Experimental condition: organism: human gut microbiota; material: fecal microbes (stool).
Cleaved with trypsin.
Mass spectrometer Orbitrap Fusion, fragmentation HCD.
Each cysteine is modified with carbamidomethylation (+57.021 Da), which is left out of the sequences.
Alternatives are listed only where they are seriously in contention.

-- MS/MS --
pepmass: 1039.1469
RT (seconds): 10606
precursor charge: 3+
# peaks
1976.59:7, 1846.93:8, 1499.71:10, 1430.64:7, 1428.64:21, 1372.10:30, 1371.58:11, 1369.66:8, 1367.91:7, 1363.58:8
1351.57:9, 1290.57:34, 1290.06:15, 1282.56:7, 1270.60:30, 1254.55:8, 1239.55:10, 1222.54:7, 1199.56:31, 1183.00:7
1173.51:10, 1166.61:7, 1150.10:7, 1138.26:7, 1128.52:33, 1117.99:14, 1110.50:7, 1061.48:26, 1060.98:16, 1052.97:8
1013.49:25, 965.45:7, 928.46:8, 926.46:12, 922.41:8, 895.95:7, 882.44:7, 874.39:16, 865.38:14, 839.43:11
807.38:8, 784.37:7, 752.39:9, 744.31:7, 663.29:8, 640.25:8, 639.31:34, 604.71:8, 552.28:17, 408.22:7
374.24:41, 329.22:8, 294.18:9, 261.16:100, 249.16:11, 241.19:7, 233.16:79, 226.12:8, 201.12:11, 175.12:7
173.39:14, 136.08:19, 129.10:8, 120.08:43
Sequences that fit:
1. FLLYTNENPNNFQEVAADSSSISGSNFK with a sodium ion in place of a proton (+21.982 Da); the site is not settled (90%)
Observed mass: 3114.419 Da
Peak identities:
imm(F)	120.08
y1-18	129.10
imm(Y)	136.08
internal SI	201.12
a2	233.16
b2	261.16
y2	294.18
b3	374.24
y3	408.22
y5	552.28
y6	639.31
b6	752.39
y8	839.43
y9	926.46
y10	1013.49
y20(2+)	1060.98
y20(2+) iso1	1061.48
y11-18	1110.50
y21(2+)	1117.99
y11	1128.52
y22-18(2+)	1173.51
y12	1199.56
y23(2+)	1239.55
y13	1270.60
y24(2+)	1290.06
y24(2+) iso1	1290.57
y14	1369.66
y25(2+)	1371.58